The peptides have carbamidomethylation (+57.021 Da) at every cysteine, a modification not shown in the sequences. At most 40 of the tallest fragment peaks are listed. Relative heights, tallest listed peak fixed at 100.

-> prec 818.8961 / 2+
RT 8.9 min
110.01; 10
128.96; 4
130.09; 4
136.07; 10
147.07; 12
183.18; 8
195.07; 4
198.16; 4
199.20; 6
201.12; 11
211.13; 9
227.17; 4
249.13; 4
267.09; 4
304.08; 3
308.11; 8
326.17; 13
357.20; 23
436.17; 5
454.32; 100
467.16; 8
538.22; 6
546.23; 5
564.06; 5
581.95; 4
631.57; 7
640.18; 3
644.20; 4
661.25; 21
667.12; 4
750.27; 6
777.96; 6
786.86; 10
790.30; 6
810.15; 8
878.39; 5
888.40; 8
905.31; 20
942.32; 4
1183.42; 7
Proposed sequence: RFIEDEDYDPPIK
P(correct): 99%
Mods: none; Molecular formula: C74H109N17O25; Error: -0.2 ppm; Matched intensity: 57%; Cleavages seen: 8 of 12; Observed mass: 1635.778 Da
Matched peaks: {"y1+": 147.07, "y3+": 357.20, "y4+": 454.32, "b2+": 304.08, "b4+": 546.23, "b5+": 661.25, "b6+": 790.30, "b7+": 905.31, "b9+": 1183.42, "y4-H2O+": 436.17, "b5-NH3+": 644.20, "b7-NH3+": 888.40, "immonium Y": 136.07}

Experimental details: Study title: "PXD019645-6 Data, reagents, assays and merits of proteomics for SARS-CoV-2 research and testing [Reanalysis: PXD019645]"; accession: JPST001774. The proteins had been digested by trypsin. Acquisition was done on Orbitrap Fusion Lumos. Fragment tolerance: 0.5 m/z.